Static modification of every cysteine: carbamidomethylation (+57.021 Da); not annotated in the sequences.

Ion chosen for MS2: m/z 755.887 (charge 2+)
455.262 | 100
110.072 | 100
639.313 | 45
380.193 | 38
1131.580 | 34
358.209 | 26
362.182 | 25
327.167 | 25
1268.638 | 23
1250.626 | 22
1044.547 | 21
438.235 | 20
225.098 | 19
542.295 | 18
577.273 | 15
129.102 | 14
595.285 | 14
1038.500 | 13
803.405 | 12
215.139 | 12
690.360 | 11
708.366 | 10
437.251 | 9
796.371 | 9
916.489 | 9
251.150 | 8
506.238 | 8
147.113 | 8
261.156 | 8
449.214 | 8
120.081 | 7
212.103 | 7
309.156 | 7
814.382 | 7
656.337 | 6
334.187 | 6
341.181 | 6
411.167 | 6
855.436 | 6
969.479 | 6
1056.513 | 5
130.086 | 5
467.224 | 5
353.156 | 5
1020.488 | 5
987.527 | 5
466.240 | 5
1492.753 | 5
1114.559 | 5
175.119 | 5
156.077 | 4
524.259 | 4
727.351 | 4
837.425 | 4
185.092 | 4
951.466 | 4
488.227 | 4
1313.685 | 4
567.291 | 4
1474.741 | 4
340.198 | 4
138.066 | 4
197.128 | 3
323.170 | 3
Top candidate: ELHSGALFNSPPNK
Probability: 0.99
Monoisotopic mass: 1509.7576 Da | Explained intensity: 87% | Bonds covered: 12 of 13 | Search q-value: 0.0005 | Precursor neutral mass: 1509.759 Da | Residues the ladder does not order: E1-L2
Assignments: 110.072 immonium H | 120.081 immonium F | 129.102 y(1)-H2O | 130.086 y(1)-NH3 | 147.113 y(1) | 185.092 internal-SP | 212.103 internal-PN | 215.139 a(2) | 225.098 internal-HS | 251.150 internal-LH | 261.156 y(2) | 309.156 internal-PPN | 340.198 y(3)-H2O | 341.181 y(3)-NH3 | 353.156 internal-HSGA | 358.209 y(3) | 362.182 b(3)-H2O | 380.193 b(3) | 437.251 y(4)-H2O | 438.235 y(4)-NH3 | 449.214 b(4)-H2O | 455.262 y(4) | 467.224 b(4) | 506.238 b(5)-H2O | 542.295 y(5) | 567.291 a(6) | 577.273 b(6)-H2O | 595.285 b(6) | 639.313 y(6)-NH3 | 656.337 y(6) | 690.360 b(7)-H2O | 708.366 b(7) | 803.405 y(7) | 837.425 b(8)-H2O | 855.436 b(8) | 916.489 y(8) | 951.466 b(9)-H2O | 969.479 b(9) | 987.527 y(9) | 1038.500 b(10)-H2O | 1044.547 y(10) | 1056.513 b(10) | 1114.559 y(11)-NH3 | 1131.580 y(11) | 1250.626 b(12) | 1268.638 y(12)

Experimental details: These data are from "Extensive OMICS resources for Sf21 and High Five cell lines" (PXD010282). The study's record names Spodoptera frugiperda and Trichoplusia ni. Sample conditions: strain: Sf21; material: cells; extract: tryptic peptides, high pH reversed-phase prefractionated; method: MaxQuant Andromeda peak list, HCD FTMS. The protease here was trypsin. Note that fragments of known charge are reported as if singly charged.